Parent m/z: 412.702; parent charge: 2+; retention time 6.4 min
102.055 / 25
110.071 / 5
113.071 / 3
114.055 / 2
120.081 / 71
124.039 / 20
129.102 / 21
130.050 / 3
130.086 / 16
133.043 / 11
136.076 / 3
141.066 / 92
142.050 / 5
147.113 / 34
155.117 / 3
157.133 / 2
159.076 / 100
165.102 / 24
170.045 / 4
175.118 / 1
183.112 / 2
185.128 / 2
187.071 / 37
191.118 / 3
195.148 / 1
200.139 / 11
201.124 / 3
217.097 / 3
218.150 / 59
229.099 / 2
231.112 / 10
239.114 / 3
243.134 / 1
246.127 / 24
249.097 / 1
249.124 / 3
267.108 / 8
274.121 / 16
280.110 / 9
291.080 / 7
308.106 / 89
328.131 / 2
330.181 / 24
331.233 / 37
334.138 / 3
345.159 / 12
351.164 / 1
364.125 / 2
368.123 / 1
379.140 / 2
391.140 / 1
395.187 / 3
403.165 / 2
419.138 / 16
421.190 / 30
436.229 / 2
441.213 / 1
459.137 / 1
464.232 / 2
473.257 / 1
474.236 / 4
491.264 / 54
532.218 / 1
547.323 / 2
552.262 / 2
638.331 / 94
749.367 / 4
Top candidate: GEFC[Carbamidomethyl]IAK (almost certain)
Mods: carbamidomethylation on C4; Molecular formula: C36H57N9O11S; Intensity explained: 74%; Backbone bonds with an ion: 5 of 6; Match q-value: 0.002; Stretches of unproven order: G1-E2
Interpreted peaks: [(159.076, "a2"), (638.331, "y5"), (308.106, "internal FC[Carbamidomethyl]"), (120.081, "F immonium"), (218.150, "y2"), (491.264, "y4"), (187.071, "b2"), (331.233, "y3"), (147.113, "y1"), (421.190, "internal FC[Carbamidomethyl]I"), (102.055, "E immonium"), (246.127, "internal C[Carbamidomethyl]I-CO"), (129.102, "y1-H2O"), (130.086, "y1-NH3"), (274.121, "internal C[Carbamidomethyl]I"), (345.159, "internal C[Carbamidomethyl]IA"), (133.043, "C(cam) immonium"), (200.139, "y2-H2O"), (280.110, "internal FC[Carbamidomethyl]-CO"), (749.367, "y6-H2O"), (474.236, "y4-NH3"), (201.124, "y2-NH3"), (334.138, "b3"), (185.128, "internal IA"), (157.133, "internal IA-CO")]

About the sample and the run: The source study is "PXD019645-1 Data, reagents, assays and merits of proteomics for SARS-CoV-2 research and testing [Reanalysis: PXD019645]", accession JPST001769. enzyme=trypsin. MS instrument: Orbitrap Fusion Lumos.